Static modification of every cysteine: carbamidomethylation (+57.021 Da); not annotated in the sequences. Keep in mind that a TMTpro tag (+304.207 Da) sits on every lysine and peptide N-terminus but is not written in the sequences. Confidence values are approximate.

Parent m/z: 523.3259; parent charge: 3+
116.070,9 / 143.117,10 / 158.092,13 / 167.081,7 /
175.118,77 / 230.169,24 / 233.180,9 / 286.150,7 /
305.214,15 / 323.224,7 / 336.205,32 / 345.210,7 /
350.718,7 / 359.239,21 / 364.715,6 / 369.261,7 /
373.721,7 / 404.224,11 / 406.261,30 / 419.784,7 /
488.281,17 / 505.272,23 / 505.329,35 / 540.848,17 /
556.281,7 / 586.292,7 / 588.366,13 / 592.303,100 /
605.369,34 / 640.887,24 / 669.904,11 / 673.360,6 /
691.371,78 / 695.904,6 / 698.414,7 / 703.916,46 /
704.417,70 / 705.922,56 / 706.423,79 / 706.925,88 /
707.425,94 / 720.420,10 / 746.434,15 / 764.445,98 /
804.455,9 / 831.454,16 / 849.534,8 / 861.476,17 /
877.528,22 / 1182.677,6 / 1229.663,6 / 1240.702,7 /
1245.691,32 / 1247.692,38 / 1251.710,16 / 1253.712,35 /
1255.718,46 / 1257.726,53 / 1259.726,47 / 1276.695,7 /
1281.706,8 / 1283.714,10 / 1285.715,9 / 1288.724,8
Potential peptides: {"KTLEEAIR": "90%"}
Modified residues: only the fixed ones; Formula: C57[13C]14H124N14[15N]4O20; Mass error: -2.0 ppm; Backbone bonds with an ion: 6 of 7; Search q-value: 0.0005; From protein: Annexin A11 (ANXA11, P50995); Residues: 320-327; Precursor neutral mass: 1566.956 Da; Order taken from the database: L3-E4
Peak identities: {"158.092": "y1-NH3", "175.118": "y1", "305.214": "intact tag", "359.239": "y3", "369.261": "b1^2+", "419.784": "b2^2+", "488.281": "y4", "540.848": "b4^2+", "605.369": "b5^2+", "640.887": "b6^2+", "831.454": "y7"}

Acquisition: The sample derives from Homo sapiens. Proteolysis was carried out with trypsin. Acquisition details: instrument Orbitrap Exploris 480, fragmentation HCD.